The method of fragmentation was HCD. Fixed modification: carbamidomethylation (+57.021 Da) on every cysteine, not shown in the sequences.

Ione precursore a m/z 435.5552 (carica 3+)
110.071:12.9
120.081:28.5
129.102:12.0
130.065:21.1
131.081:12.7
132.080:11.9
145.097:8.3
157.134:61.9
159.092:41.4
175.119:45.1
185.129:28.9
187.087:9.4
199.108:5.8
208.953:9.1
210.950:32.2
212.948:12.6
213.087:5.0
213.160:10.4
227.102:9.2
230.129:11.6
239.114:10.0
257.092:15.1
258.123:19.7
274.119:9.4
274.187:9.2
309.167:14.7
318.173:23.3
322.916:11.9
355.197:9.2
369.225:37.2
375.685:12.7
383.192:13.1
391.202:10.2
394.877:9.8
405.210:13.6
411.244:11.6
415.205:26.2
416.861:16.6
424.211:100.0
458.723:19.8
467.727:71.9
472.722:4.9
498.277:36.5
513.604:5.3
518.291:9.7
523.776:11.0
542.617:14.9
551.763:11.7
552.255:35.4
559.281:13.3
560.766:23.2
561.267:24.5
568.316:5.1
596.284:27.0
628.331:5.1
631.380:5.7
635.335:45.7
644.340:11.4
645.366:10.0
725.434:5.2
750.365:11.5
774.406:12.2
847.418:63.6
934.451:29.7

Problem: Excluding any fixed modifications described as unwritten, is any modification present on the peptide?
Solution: The answer is no.

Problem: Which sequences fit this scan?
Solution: IAWSPDHSHVR (99%)

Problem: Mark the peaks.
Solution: 175.119 (y1), 274.187 (y2), 411.244 (y3), 498.277 (y4), 635.335 (y5), 318.173 (y5²⁺), 750.365 (y6), 375.685 (y6²⁺), 847.418 (y7), 424.211 (y7²⁺), 934.451 (y8), 467.727 (y8²⁺), 560.766 (y9²⁺), 596.284 (y10²⁺), 185.129 (b2), 309.167 (y5-H2O²⁺), 415.205 (y7-H2O²⁺), 458.723 (y8-H2O²⁺), 551.763 (y9-H2O²⁺), 552.255 (y9-NH3²⁺), 157.134 (a2), 213.087 (internal PD), 230.129 (internal AW-CO), 258.123 (internal AW), 274.119 (internal WS), 110.071 (H immonium), 159.092 (W immonium), 561.267 (y9²⁺ isotope)